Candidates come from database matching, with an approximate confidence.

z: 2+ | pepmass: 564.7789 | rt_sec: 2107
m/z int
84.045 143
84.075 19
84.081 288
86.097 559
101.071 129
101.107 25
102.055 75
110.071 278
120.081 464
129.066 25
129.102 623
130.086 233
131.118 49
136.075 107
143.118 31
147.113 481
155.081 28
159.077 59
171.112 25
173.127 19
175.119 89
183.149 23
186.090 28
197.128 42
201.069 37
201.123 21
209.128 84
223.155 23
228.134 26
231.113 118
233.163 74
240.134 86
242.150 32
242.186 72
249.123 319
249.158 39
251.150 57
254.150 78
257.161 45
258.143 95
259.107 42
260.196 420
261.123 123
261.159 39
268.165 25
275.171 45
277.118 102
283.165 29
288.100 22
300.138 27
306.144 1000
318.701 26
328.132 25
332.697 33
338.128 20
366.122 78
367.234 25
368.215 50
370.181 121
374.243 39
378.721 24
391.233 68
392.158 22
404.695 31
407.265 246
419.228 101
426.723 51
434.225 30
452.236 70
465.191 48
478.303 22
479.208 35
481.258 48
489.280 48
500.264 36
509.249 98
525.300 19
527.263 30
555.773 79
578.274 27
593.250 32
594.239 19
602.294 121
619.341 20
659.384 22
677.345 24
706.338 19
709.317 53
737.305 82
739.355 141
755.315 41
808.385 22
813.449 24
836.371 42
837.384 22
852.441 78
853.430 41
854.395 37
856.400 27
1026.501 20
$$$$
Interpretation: EFLHC[Nethylmaleimide]VQK [99%]
Mods: N-ethylmaleimide on C5; Molecular formula: C51H77N13O14S; Theoretical neutral mass: 1127.5434 Da; Mass error: -0.1 ppm; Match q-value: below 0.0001
Annotated peaks:
immonium E-H2O	84.045
immonium K-NH3	84.081
immonium L/I	86.097
immonium Q	101.071
immonium K	101.107
a1	102.055
immonium H	110.071
immonium F	120.081
y1-H2O	129.102
y1-NH3	130.086
y1	147.113
a2	249.123
y2-H2O	257.161
y2-NH3	258.143
b2-H2O	259.107
y2	275.171
b2	277.118
y5++	370.181
y3	374.243
y6++	426.723
int HC[Nethylmaleimide]V	465.191
int LHC[Nethylmaleimide]	479.208
y7++	500.264
b4-H2O	509.249
b4	527.263
p-H2O++	555.773
int LHC[Nethylmaleimide]V	578.274
int HC[Nethylmaleimide]VQ	593.250
y4	602.294
b5-H2O	737.305
y5	739.355
b5	755.315
b6-H2O	836.371
y6	852.441
b6	854.395

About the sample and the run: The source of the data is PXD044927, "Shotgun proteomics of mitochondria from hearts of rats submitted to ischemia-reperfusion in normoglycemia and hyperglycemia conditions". The sample comes from Rattus norvegicus. The protease here was trypsin. Spectrometer: Q Exactive HF.